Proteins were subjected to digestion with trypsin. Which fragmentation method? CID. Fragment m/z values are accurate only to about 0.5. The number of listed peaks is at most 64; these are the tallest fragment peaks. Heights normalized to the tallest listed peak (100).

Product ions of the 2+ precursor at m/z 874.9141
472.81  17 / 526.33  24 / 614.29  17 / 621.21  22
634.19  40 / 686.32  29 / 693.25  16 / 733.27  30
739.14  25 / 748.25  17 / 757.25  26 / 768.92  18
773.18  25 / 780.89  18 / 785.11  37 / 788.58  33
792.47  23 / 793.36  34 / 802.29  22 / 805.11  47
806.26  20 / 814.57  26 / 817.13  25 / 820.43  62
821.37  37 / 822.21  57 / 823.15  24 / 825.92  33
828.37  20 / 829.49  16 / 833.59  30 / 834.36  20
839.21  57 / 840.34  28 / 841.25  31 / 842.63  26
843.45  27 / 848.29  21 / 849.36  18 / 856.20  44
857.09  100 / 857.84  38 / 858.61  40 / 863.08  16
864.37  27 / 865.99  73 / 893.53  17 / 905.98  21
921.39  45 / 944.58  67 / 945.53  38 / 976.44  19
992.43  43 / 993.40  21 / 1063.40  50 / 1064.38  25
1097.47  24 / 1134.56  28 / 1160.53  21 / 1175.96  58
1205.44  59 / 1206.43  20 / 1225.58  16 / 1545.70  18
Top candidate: VEDTVAAAATSVDDAEGK
Reliability: 0.99
Modifications: none | Error: +1.4 ppm | Backbone bonds with an ion: 9 of 17 | Measured neutral mass: 1747.814 Da
Assignments:
- 526.33: b5-H2O
- 634.19: y6
- 686.32: b7
- 733.27: y7
- 757.25: b8
- 802.29: y8-H2O
- 820.43: y8
- 821.37: y8 13C
- 828.37: b9
- 865.99: parent-H2O(2+)
- 921.39: y9
- 992.43: y10
- 993.40: y10 13C
- 1063.40: y11
- 1064.38: y11 13C
- 1097.47: b12-H2O
- 1134.56: y12
- 1205.44: y13
- 1206.43: y13 13C
- 1545.70: b16